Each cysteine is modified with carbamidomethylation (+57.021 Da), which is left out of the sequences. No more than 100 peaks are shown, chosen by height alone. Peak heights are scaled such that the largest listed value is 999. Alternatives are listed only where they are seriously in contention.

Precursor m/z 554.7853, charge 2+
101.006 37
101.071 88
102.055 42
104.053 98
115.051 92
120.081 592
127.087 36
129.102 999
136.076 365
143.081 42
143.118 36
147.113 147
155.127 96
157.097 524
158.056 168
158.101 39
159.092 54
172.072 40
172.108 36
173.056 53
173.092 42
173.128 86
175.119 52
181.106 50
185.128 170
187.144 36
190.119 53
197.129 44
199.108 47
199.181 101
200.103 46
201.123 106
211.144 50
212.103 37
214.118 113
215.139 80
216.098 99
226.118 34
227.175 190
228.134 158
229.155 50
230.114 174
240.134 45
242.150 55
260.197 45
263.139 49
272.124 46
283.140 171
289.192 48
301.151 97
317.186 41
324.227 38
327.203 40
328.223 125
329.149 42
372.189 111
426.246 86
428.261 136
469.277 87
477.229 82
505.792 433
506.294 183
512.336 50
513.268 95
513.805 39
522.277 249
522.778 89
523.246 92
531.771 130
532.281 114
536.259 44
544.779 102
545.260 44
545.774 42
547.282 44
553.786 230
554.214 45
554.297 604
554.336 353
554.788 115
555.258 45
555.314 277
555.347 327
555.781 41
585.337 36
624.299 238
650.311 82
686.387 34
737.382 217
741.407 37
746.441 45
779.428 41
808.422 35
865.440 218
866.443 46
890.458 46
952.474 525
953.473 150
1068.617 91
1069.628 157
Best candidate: (carb)-ISGALFTNDK
ID confidence: confident
Modified residues: carbamylation on the N-terminus | Molecular formula: C48H77N13O17 | Mass error: +0.0 ppm | Cleavages seen: 7 of 9 | Protein: Structural maintenance of chromosomes flexible hinge domain-containing protein 1 (SMCHD1, A6NHR9) | Taxon: Homo sapiens | Neutral mass: 1107.556 Da | Stretches of unproven order: T7-D9
Matched peaks: 147.113 [y1], 477.229 [y4], 624.299 [y5], 737.382 [y6], 808.422 [y7], 865.440 [y8], 952.474 [y9], 157.097 [b1], 301.151 [b3], 372.189 [b4], 226.118 [b2-H2O], 283.140 [b3-H2O], 129.102 [a1], 554.788 [precursor^2+], 216.098 [internal-SGA], 242.150 [internal-GAL], 120.081 [imm. F], 158.101 [b1 isotope], 866.443 [y8 isotope], 953.473 [y9 isotope]

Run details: Sample from Homo sapiens. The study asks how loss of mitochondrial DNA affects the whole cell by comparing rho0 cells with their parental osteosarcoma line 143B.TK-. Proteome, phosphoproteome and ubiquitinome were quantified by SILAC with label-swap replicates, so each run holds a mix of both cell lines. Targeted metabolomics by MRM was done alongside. Experimental condition: material: cells; strain: 143B.TK- and its rho0 derivative (mixed); method: SILAC labelling, Q Exactive; silac mix: rho0 cells versus parental 143B.TK- cells. For digestion, trypsin was used. Fragmentation | HCD.